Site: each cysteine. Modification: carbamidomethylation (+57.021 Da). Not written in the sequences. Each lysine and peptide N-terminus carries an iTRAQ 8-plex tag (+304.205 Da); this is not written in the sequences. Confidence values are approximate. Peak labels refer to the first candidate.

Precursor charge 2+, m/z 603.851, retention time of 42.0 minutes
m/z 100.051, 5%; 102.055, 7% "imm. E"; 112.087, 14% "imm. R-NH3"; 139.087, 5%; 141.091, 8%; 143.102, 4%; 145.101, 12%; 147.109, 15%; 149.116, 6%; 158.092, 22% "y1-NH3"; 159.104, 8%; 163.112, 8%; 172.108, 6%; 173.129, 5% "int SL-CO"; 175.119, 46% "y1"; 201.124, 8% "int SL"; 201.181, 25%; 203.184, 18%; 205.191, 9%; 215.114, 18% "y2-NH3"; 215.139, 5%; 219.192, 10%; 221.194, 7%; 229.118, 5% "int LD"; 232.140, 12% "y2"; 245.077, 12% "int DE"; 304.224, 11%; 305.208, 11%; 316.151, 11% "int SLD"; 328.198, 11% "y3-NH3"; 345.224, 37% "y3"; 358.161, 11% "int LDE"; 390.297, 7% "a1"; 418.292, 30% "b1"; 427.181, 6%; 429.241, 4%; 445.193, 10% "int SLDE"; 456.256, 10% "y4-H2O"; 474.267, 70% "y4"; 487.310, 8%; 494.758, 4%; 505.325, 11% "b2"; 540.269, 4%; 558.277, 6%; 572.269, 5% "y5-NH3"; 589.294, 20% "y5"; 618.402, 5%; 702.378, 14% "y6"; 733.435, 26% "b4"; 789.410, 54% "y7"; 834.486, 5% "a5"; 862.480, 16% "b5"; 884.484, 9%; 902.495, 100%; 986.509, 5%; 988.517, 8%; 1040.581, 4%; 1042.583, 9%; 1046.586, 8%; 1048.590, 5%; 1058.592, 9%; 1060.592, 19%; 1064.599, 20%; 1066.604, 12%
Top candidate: LSLDELGR (0.99)
Modified residues: only the fixed ones; Chemical formula: C45[13C]7H91N14[15N]O17; Calculated monoisotopic mass: 1205.6923 Da; Bond coverage: 7 of 7; Observed mass: 1205.687 Da; Residues whose order the peaks leave open: none

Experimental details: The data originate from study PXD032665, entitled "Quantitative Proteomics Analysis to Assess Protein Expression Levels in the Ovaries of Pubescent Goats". The sample comes from Capra hircus. The peptides come from proteins digested with trypsin. The experiment used Q Exactive HF as its mass spectrometer.